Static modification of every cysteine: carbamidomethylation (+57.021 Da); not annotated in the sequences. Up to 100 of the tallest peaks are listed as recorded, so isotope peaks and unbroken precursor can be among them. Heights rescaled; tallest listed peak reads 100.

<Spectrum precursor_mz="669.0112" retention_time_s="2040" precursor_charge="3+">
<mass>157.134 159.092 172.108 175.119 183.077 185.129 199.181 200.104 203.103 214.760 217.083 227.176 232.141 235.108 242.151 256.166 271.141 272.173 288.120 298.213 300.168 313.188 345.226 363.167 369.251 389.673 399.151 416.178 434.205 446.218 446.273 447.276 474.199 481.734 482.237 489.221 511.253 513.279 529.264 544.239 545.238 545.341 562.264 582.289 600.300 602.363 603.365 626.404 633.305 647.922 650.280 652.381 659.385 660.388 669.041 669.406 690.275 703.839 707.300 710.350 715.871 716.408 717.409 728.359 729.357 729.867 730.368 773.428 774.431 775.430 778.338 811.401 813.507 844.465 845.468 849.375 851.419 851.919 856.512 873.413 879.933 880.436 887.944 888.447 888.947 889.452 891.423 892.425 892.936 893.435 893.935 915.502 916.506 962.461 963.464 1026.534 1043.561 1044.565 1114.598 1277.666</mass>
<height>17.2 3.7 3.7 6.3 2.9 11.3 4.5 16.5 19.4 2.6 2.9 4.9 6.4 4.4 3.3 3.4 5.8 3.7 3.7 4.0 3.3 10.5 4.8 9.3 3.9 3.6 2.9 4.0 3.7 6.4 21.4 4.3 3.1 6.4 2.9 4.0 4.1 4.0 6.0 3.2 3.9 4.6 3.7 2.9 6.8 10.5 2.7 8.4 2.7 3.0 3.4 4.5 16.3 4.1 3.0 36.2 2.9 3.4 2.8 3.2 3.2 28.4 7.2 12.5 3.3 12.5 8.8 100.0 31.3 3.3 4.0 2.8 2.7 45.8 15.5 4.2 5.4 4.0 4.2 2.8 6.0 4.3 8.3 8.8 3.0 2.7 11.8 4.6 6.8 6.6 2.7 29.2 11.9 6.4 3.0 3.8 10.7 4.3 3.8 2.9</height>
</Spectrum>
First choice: ALQSEAQYAQAAGGGGVTLGR
Posterior probability: 99%
PTMs: none; Monoisotopic mass: 2004.0025 Da; Precursor error: +4.6 ppm; Bond coverage: 18 of 20; Protein match: Uncharacterized protein (NITINOP_1581, A0A0S4KQ46); Measured neutral mass: 2004.012 Da
Annotated peaks: [(157.134, "a2"), (172.108, "int(AQ-CO)"), (175.119, "y1"), (185.129, "b2"), (200.104, "int(AQ)"), (217.083, "int(SE)"), (232.141, "y2"), (235.108, "int(YA)"), (242.151, "int(LQ)"), (271.141, "int(AQA)"), (288.120, "int(SEA)"), (313.188, "b3"), (345.226, "y3"), (363.167, "int(AQY)"), (416.178, "int(QSEA)"), (434.205, "int(AQYA)"), (446.273, "y4"), (447.276, "y4+i"), (511.253, "b5-H2O"), (513.279, "y12-H2O(2+)"), (529.264, "b5"), (545.341, "y5"), (582.289, "b6-H2O"), (600.300, "b6"), (602.363, "y6"), (603.365, "y6+i"), (659.385, "y7"), (660.388, "y7+i"), (710.350, "b7-H2O"), (716.408, "y8"), (717.409, "y8+i"), (728.359, "b7"), (729.357, "b7+i"), (773.428, "y9"), (774.431, "y9+i"), (775.430, "y9+2i"), (844.465, "y10"), (845.468, "y10+i"), (873.413, "b8-H2O"), (891.423, "b8"), (892.425, "b8+i"), (915.502, "y11"), (916.506, "y11+i"), (962.461, "b9"), (963.464, "b9+i"), (1026.534, "y12-NH3"), (1043.561, "y12"), (1044.565, "y12+i"), (1114.598, "y13"), (1277.666, "y14")]

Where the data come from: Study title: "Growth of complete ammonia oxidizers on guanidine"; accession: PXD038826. The analysed material came from Candidatus Nitrospira inopinata. Protease used: trypsin. Note that the data were acquired on Q Exactive HF with HCD fragmentation.